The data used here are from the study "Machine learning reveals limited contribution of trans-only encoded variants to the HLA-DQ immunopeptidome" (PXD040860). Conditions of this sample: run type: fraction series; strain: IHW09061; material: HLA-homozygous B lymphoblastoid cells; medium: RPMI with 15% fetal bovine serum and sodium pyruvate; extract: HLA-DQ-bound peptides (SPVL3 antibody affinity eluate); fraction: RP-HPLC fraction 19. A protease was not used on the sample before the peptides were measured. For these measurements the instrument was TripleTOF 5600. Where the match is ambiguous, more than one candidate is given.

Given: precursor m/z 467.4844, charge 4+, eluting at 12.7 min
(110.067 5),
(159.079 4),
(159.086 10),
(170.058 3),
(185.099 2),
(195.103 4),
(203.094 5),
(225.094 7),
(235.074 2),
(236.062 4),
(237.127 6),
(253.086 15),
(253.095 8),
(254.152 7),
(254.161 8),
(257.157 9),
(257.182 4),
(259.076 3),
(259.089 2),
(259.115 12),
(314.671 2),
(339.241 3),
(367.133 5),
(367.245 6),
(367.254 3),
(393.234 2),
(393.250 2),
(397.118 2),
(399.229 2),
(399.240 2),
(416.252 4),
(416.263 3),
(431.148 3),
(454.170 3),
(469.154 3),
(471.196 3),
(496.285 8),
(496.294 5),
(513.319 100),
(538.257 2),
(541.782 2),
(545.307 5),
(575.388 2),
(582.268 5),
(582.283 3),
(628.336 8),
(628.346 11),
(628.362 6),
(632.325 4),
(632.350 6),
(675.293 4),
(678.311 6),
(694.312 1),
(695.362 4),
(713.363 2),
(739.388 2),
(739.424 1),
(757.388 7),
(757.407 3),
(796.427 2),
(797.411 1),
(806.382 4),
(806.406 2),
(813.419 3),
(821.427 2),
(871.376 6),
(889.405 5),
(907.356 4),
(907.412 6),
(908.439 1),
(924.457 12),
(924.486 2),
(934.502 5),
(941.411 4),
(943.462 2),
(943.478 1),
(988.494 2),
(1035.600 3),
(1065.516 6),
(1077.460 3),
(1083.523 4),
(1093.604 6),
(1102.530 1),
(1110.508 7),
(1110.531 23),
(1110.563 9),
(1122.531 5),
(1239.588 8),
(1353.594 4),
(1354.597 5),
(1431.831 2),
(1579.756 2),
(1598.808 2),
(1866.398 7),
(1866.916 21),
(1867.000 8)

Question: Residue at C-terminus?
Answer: Glutamine, i.e. Q.

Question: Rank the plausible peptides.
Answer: DHNSKITQWEDPRLQ
Match confidence: 0.99

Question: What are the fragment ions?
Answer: a2 = 225.094, b2 = 253.095, int(PR) = 254.161, y4 2+ = 257.157, y5 2+ = 314.671, b3 = 367.133, int(PRL) = 367.245, y3-NH3 = 399.240, y3 = 416.263, b4 = 454.170, y4-NH3 = 496.285, y4 = 513.319, b5 = 582.268, y5 = 628.346, b6-NH3 = 678.311, b6 = 695.362, y6-H2O = 739.388, y6 = 757.388, b8-NH3 = 907.412, b8 = 924.457, y7 = 943.462, b9 = 1110.531, b10 = 1239.588, b11 = 1354.597, prec = 1866.916

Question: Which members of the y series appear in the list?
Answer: y3, y4, y5, y6 and y7.

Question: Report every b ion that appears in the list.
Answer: b2, b3, b4, b5, b6, b8, b9, b10 and b11.